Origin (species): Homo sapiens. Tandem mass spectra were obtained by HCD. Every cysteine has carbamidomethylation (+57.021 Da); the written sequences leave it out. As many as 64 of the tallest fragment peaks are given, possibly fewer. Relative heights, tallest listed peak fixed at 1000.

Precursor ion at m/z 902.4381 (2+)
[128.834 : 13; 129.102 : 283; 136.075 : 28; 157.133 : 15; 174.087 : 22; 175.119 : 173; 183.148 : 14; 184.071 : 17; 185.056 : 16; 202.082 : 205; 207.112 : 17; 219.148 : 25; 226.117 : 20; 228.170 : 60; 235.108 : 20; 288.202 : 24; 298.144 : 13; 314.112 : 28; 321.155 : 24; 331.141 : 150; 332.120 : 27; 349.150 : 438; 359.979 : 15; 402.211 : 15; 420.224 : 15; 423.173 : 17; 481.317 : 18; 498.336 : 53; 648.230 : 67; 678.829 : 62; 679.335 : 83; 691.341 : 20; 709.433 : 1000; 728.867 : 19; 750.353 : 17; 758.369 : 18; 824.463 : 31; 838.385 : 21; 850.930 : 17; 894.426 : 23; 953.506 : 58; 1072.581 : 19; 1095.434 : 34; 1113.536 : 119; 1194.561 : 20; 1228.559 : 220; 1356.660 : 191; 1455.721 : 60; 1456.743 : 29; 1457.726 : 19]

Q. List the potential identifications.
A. {"NSFVKDCEDPNPLIR": "99%"}

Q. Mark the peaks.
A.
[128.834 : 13 unknown; 129.102 : 283 unknown; 136.075 : 28 unknown; 157.133 : 15 unknown; 174.087 : 22 a2; 175.119 : 173 y1; 183.148 : 14 unknown; 184.071 : 17 b2-H2O; 185.056 : 16 b2-NH3; 202.082 : 205 b2; 207.112 : 17 int(SF-CO); 219.148 : 25 unknown; 226.117 : 20 unknown; 228.170 : 60 int(VK); 235.108 : 20 int(SF); 288.202 : 24 y2; 298.144 : 13 unknown; 314.112 : 28 unknown; 321.155 : 24 a3; 331.141 : 150 b3-H2O; 332.120 : 27 b3-NH3; 349.150 : 438 b3; 359.979 : 15 unknown; 402.211 : 15 unknown; 420.224 : 15 unknown; 423.173 : 17 unknown; 481.317 : 18 y4-NH3; 498.336 : 53 y4; 648.230 : 67 unknown; 678.829 : 62 y11^2; 679.335 : 83 y11^2+i; 691.341 : 20 b6; 709.433 : 1000 y6; 728.867 : 19 unknown; 750.353 : 17 unknown; 758.369 : 18 unknown; 824.463 : 31 y7; 838.385 : 21 unknown; 850.930 : 17 unknown; 894.426 : 23 unknown; 953.506 : 58 y8; 1072.581 : 19 unknown; 1095.434 : 34 b9; 1113.536 : 119 y9; 1194.561 : 20 unknown; 1228.559 : 220 y10; 1356.660 : 191 y11; 1455.721 : 60 y12; 1456.743 : 29 unknown; 1457.726 : 19 unknown]

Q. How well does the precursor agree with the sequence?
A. The theoretical value, m/z 902.4383, yields a relative error of -0.3 ppm.

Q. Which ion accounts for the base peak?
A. The peak at m/z 709.433 belongs to y6, i.e. the last 6 residues (PNPLIR), charge 1+.

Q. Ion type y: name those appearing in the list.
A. y1, y2, y4, y6, y7, y8, y9, y10, y11 and y12.

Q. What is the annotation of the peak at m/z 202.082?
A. At m/z 202.082 the ion is b2, which denotes the first 2 residues (NS), charge 1+.